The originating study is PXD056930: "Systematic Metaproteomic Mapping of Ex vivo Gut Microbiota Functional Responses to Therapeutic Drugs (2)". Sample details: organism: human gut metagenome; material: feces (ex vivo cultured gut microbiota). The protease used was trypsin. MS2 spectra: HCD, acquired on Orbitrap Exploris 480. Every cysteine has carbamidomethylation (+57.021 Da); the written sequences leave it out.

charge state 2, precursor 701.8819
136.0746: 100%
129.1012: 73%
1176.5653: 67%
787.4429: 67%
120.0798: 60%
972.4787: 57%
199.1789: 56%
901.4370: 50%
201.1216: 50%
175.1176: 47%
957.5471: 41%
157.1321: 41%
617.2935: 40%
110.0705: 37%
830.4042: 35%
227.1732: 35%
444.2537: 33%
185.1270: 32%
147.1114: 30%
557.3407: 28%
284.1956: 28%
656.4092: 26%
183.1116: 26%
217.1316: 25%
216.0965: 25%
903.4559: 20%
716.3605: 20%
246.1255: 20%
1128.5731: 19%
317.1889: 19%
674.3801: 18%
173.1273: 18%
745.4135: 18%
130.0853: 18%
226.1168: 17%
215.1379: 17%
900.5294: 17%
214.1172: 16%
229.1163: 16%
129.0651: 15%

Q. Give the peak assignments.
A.
1176.57 → y12
120.08 → Imm-F
972.48 → y10
199.18 → a2
901.44 → y9
175.12 → y1
617.29 → y6
830.40 → y8
227.17 → b2
284.20 → b3
716.36 → y7
317.19 → y3

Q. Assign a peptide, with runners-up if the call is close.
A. ILGFAANVANDAAR
Certainty: high, 90%
Looks chimeric with: EVNTGIMVLPTAR, charge 2, m/z 700.89; its peaks: b2 229.12, y4 444.25, y7 787.44, y8 900.53, y9 957.55